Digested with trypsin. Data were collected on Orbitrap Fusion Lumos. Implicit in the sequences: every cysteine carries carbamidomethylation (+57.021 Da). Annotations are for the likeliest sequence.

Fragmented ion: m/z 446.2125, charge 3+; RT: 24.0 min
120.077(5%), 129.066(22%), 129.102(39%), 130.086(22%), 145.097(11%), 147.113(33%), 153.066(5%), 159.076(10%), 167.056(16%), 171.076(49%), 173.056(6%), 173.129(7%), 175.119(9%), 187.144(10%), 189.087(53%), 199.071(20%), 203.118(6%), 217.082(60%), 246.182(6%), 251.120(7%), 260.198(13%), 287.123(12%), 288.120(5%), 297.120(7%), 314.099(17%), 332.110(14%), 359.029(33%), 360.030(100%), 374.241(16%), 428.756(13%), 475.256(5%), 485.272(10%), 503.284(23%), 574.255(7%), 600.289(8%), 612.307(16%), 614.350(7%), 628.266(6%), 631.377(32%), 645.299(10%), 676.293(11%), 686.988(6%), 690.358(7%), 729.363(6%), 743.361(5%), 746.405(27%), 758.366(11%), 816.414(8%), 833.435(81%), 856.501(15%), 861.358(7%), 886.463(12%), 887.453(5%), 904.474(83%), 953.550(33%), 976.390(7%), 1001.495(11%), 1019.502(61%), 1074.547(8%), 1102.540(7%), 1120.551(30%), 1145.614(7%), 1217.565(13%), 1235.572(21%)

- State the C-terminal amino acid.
  K (lysine).

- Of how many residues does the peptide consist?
  12 amino acid residues.

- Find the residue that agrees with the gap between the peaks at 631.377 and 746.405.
  Observed 115.028, residue mass 115.027, matched to aspartate (D).

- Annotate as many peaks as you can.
  - 147.11: y1
- 260.20: y2
- 374.24: y3
- 503.28: y4
- 631.38: y5
- 746.41: y6
- 833.44: y7
- 904.47: y8
- 1019.50: y9
- 1120.55: y10
- 1235.57: y11
- 217.08: b2
- 129.10: y1-H2O
- 130.09: y1-NH3
- 485.27: y4-H2O
- 614.35: y5-NH3
- 816.41: y7-NH3
- 886.46: y8-H2O
- 887.45: y8-NH3
- 1001.50: y9-H2O
- 1102.54: y10-H2O
- 1217.57: y11-H2O
- 199.07: b2-H2O
- 189.09: a2
- 159.08: internal AS
- 288.12: internal TDA
- 314.10: internal DTD-H2O
- 332.11: internal DTD

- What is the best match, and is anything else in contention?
  TDTDASDKENLK [very strong, 99%]

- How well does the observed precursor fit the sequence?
  The theoretical value, m/z 446.2124, yields a relative error of +0.2 ppm.

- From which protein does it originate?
  Cystatin domain-containing protein (g.24087, A0A1B6F5A4, Cuerna arida), residues 25 to 36; it is shared, with other genes numbering 1.